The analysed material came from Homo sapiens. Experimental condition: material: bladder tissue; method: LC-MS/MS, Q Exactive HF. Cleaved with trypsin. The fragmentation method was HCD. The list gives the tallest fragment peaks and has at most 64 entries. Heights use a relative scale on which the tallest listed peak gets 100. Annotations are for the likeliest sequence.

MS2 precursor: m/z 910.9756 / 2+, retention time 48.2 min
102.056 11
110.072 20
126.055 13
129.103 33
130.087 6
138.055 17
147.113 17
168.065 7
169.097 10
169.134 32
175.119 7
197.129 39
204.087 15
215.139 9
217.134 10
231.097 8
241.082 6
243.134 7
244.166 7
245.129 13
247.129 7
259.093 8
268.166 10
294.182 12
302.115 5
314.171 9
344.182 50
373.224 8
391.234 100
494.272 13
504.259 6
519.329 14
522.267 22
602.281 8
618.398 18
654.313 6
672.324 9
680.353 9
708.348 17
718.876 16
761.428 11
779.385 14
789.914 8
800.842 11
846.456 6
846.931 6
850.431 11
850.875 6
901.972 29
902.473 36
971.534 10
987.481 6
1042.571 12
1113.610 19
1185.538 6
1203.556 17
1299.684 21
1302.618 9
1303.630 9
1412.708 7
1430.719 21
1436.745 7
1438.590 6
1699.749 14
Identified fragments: 147.11: y1 +K, 294.18: y2 +F, 391.23: y3 +P, 519.33: y4 +K, 618.40: y5 +V, 971.53: y8 +HTD, 1042.57: y9 +A, 1113.61: y10 +A, 1299.68: y11 +W, 1436.75: y12 +H, 718.88: y12^2, 789.91: y14^2 +AA, 846.46: y15^2 +L, 243.13: b2 +EL, 314.17: b3 +A, 522.27: b5 +AH, 708.35: b6 +W, 779.39: b7 +A, 987.48: b9 +AH, 1203.56: b11 +TD, 602.28: b11^2, 1302.62: b12 +V, 1430.72: b13 +K, 129.10: y1-H2O, 130.09: y1-NH3, 373.22: y3-H2O, 504.26: b5-H2O, 1185.54: b11-H2O, 1412.71: b13-H2O, 102.06: a1, 215.14: a2, 494.27: a5, 680.35: a6, 901.97: prec-H2O^2, 217.13: internal-PF-CO, 245.13: internal-PF, 110.07: imm. H, 902.47: prec-H2O^2+i, 1303.63: b12+i
Proposed peptide: ELAAHWAAHTDVKPFK
Estimated confidence: very high
Modified residues: none; Elemental formula: C85H125N23O22; Theoretical neutral mass: 1819.9370 Da; Bonds covered: 14 of 15; Taxon: Homo sapiens; Observed mass: 1819.937 Da; Order not fixed by the main ion series: T10-D11